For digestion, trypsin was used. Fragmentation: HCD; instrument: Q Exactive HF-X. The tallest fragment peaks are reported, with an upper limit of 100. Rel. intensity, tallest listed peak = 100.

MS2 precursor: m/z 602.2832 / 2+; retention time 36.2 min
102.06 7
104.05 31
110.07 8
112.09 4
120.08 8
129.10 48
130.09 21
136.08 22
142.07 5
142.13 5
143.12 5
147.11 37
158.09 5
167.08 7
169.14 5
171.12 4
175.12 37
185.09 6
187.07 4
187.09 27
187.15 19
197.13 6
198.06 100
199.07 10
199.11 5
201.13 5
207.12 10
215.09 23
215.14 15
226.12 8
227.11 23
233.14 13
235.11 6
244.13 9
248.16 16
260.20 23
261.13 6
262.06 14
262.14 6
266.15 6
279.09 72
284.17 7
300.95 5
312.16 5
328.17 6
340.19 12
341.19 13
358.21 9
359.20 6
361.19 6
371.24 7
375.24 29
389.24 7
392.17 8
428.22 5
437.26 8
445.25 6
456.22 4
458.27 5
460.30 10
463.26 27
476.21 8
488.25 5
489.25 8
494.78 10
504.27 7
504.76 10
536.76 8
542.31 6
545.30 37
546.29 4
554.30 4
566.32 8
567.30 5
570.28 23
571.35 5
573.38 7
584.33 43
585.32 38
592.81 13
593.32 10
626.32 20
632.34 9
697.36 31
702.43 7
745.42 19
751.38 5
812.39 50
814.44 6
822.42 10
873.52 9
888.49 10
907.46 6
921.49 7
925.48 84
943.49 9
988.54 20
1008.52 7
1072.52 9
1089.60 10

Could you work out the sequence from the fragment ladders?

Precursor m/z 602.2832 at 2+ works out to 1202.552 Da neutral mass.

y series, read from the C-terminus, beginning at water plus a proton (19.018):
y1 147.11: +128.09 = K
y2 248.16: +101.05 = T
y4 463.26: +215.10 = a gap that could be N + T, or Q + S
y5 626.32: +163.06 = Y
y6 697.36: +71.04 = A
y7 812.39: +115.03 = D
y8 925.48: +113.09 = L/I
y9 1072.52: +147.04 = M(+15.99)
From the final y ion to the whole peptide (MH+): 131.04 = M

The b ions, taken from the N-terminus, build up from a proton (1.007):
b2 279.09: +278.08 = a gap that could be D + Y, or M + M(+15.99)
b3 392.17: +113.08 = L/I

These steps get as far as MM[Oxidation]LDAY[215.10]TK, leaving the gaps open. Each L may be isoleucine.

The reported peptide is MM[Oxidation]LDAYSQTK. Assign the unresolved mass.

- SQ: calculated 215.091, observed 215.10
The peptide's calculated mass is 1202.531 Da.

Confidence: 98%
Assigned peaks: 925.48 = y8+ | 279.09 = b2+ | 812.39 = y7+ | 129.10 = y1-H2O+ | 147.11 = y1+ | 697.36 = y6+ | 104.05 = imm M | 463.26 = y4+ | 215.09 = b2-CH4SO+ | 570.28 = precursor-CH4SO++ | 136.08 = imm Y | 130.09 = y1-NH3+ | 626.32 = y5+ | 248.16 = y2+ | 504.76 = y9-CH4SO++ | 358.21 = y3-H2O+ | 1072.52 = y9+ | 392.17 = b3+ | 536.76 = y9++ | 1008.52 = y9-CH4SO+ | 907.46 = y8-H2O+ | 328.17 = b3-CH4SO+